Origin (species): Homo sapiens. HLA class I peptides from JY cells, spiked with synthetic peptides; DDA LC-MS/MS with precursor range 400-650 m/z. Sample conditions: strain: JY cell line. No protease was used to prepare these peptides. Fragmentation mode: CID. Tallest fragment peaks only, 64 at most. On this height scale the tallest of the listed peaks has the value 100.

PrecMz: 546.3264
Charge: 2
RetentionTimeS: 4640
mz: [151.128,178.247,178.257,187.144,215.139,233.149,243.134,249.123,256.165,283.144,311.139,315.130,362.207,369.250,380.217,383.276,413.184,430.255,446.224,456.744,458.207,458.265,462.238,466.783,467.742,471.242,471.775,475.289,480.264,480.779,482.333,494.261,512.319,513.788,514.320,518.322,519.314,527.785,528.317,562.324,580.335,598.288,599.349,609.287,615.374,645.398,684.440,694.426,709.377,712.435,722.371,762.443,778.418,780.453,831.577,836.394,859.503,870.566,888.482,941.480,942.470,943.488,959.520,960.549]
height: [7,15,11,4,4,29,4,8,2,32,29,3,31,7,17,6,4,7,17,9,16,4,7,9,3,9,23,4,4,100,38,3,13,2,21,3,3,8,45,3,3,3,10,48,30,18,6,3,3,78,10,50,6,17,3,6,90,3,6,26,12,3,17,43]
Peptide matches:
#1 RLIESLFTI - 99%
Intensity explained: 46%; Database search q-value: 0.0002
Matched peaks: 215.139 y2-H2O+ | 233.149 y2+ | 243.134 internal IE | 249.123 internal FT | 362.207 y3-H2O+ | 380.217 y3+ | 383.276 b3+ | 430.255 b7++ | 471.775 b8-H2O++ | 475.289 y4-H2O+ | 480.779 b8++ | 512.319 b4+ | 562.324 y5-H2O+ | 580.335 y5+ | 599.349 b5+ | 684.440 a6+ | 694.426 b6-H2O+ | 709.377 y6+ | 712.435 b6+ | 859.503 b7+ | 960.549 b8+